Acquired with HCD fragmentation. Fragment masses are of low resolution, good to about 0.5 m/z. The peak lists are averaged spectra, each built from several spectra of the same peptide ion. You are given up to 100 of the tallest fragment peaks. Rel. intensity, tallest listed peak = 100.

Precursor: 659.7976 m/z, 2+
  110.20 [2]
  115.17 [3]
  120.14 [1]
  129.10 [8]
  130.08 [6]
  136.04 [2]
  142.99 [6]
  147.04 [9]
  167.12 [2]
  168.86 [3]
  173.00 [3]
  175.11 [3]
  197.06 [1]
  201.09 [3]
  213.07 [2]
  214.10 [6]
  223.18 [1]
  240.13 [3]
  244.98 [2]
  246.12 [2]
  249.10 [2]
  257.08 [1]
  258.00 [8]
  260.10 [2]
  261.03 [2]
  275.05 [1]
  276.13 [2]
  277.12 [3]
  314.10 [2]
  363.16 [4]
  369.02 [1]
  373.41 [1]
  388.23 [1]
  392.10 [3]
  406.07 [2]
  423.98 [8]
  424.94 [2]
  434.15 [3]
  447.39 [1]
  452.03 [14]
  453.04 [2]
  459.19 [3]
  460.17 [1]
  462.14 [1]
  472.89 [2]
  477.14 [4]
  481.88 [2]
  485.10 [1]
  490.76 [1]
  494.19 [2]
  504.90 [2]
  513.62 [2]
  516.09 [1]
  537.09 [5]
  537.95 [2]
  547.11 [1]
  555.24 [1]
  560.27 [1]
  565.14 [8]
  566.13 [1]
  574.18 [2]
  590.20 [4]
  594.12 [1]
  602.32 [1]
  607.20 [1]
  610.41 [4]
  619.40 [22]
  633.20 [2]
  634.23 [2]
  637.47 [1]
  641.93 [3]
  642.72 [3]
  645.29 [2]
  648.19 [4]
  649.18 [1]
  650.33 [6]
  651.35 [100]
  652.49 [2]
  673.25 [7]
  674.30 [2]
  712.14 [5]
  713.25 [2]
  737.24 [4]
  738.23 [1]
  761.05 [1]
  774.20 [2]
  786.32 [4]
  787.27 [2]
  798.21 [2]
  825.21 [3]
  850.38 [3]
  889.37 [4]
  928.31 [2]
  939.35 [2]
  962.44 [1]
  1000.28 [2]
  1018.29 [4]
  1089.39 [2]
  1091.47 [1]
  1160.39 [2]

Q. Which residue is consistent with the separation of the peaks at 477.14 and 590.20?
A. Spacing 113.06 -> leucine or isoleucine (L/I), residue mass 113.08.

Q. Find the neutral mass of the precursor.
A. 1317.581 Da = 2 × (m/z − 1.00728).

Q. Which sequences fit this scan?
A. C[+57.0215]NGHLM[+15.9949]LNSEK
Estimated confidence: 99%

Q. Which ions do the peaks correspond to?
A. {"y1-H2O": 129.10, "y1": 147.04, "b2-NH3": 258.00, "y2": 276.13, "y3": 363.16, "b4-NH3": 452.03, "b4-NH3 13C": 453.04, "y4-H2O": 459.19, "y4": 477.14, "y8 2+": 494.19, "b5-NH3": 565.14, "b5-NH3 13C": 566.13, "y5": 590.20, "b6-NH3": 712.14, "b6-NH3 13C": 713.25, "y6": 737.24, "y6 13C": 738.23, "b7-NH3": 825.21, "y7": 850.38}

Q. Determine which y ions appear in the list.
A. y1, y2, y3, y4, y5, y6, y7 and y8.

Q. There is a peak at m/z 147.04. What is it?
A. The signal at m/z 147.04 corresponds to y1, namely the last residue (K), charge 1+.